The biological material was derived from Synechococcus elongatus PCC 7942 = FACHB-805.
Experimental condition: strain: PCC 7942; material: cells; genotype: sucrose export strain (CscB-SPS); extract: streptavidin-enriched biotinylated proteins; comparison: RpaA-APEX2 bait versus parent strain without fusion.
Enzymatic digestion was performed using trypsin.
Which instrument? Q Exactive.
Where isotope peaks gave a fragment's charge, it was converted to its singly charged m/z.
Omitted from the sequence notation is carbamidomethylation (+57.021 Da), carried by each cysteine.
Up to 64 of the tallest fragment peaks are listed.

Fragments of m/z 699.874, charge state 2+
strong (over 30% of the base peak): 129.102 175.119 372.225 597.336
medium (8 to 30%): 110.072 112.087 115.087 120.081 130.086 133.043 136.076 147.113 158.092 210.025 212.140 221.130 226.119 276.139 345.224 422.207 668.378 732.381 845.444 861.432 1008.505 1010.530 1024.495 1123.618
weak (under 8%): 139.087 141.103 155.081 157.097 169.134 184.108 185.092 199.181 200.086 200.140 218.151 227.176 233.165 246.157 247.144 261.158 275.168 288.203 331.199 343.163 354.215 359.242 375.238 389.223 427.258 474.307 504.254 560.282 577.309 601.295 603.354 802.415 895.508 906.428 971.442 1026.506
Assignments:
m/z 147.113: y1+
m/z 218.151: y2+
m/z 275.168: y3+
m/z 372.225: y4+
m/z 597.336: y6+
m/z 668.378: y7+
m/z 895.508: y9+
m/z 1010.530: y10+
m/z 1123.618: y11+
m/z 276.139: b2+
m/z 389.223: b3+
m/z 504.254: b4+
m/z 802.415: b7+
m/z 129.102: y1-H2O+
m/z 130.086: y1-NH3+
m/z 200.140: y2-H2O+
m/z 354.215: y4-H2O+
m/z 212.140: b2-CH4SO+
m/z 226.119: int. PGA
m/z 343.163: int. LDN
ID: M(+15.99)KLDNLAPQPGAK
Assignment confidence: confident, 99%
Mods: oxidation on M1
Formula: C60H103N17O19S
Share of listed intensity explained: 48%
Protein: Large ribosomal subunit protein uL15 (rplO, P31160)
Species: Synechococcus elongatus
Measured neutral mass: 1397.733 Da